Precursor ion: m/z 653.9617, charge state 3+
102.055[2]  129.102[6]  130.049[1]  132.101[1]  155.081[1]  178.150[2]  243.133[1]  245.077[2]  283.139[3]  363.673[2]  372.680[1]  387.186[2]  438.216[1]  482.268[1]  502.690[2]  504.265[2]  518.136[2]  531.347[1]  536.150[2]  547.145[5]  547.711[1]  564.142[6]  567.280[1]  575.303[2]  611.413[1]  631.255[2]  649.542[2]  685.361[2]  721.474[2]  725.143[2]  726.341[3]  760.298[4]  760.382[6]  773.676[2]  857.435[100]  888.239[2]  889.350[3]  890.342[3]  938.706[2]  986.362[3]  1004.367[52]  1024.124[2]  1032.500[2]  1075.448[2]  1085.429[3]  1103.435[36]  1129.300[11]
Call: KEEDEEEDVPGQAKDEL
P(correct): 99%
PTMs: none | Calculated monoisotopic mass: 1958.8593 Da | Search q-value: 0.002 | Precursor neutral mass: 1958.863 Da | Residues the ladder does not order: K1-E3, D4-E5, E7-D8, G11-Q12, K14-E16
Identified fragments: 132.101 [y1], 504.265 [y4], 575.303 [y5], 760.382 [y7], 857.435 [y8], 387.186 [b3], 631.255 [b5], 760.298 [b6], 1004.367 [b8], 502.690 [b8++], 1103.435 [b9], 243.133 [y2-H2O], 986.362 [b8-H2O], 1085.429 [b9-H2O], 155.081 [int(PG)], 245.077 [int(ED)], 283.139 [int(PGQ)], 482.268 [int(PGQAK)], 102.055 [immonium E]

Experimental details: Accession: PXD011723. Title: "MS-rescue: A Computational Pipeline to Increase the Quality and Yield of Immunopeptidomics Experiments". The sample originates from Homo sapiens. Recorded for this sample: strain: Jurkat; material: cells; health: T-cell acute lymphoblastic leukemia; treatment: lysis with sodium deoxycholate; dose: 0.25% (w/v); extract: HLA class I immunoprecipitation (W6/32); fraction: pooled even fractions. Proteolytic digestion was not part of the sample preparation. Spectra were acquired on Orbitrap Fusion Lumos.